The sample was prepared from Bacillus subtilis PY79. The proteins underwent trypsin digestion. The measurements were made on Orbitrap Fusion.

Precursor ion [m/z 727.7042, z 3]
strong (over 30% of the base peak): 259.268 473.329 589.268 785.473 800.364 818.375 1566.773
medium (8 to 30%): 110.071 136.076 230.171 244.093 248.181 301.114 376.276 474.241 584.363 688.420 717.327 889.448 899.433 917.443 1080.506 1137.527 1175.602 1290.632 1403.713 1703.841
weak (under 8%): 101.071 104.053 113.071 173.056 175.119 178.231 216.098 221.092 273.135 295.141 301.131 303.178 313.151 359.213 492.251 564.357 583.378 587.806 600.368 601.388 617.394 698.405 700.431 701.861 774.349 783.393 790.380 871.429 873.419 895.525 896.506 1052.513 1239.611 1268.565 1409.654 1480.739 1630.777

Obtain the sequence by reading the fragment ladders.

The 3+ precursor ion, m/z 727.7042, has neutral mass 2180.091 Da.

y series, read from the C-terminus, beginning at water plus a proton (19.018):
y1 376.276: +357.258 = K(+229.16)
y2 473.329: +97.053 = P
y3 601.388: +128.059 = Q
y4 688.420: +87.032 = S
y5 785.473: +97.053 = P
Step from the final y ion to the whole peptide (MH+): 1395.63 = a gap, left open

With a proton (1.007) as the starting point, the b ladder from the N-terminus reads:
b1 359.213: +358.206 = E with the terminal +229.16
b2 474.241: +115.028 = D
b3 589.268: +115.027 = maybe D
b4 717.327: +128.059 = Q
b5 818.375: +101.048 = T
b6 917.443: +99.068 = V
b7 1080.506: +163.063 = Y
b8 1137.527: +57.021 = G
b9 1268.565: +131.038 = M

Between the cleavages of b 1268.565 and y 785.473, by the precursor mass: 128.07 = Q

What the steps support is (tmt)-ED{115.027}QTVYGMQPSQPK(tmt); they leave the rest open.

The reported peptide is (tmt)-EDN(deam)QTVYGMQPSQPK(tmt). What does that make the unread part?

N(deam) weighs 115.027, for the gap of 115.027.
The peptide's calculated mass is 2180.083 Da.

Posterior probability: 99%
Assignments: y1 = 376.28; y2 = 473.33; y3 = 601.39; y4 = 688.42; y5 = 785.47; b1 = 359.21; b2 = 474.24; b3 = 589.27; b4 = 717.33; b5 = 818.38; b6 = 917.44; b7 = 1080.51; b8 = 1137.53; b9 = 1268.57; y3-H2O = 583.38; y3-NH3 = 584.36; y6-H2O = 895.53; y6-NH3 = 896.51; b5-H2O = 800.36; b6-H2O = 899.43; a5 = 790.38; a6 = 889.45; a7 = 1052.51; int SQ = 216.10; int YG = 221.09; int N(deam)Q = 244.09; int QPS-H2O = 295.14; int QPS = 313.15; imm Q = 101.07; imm M = 104.05; imm Y = 136.08; whole tag = 230.17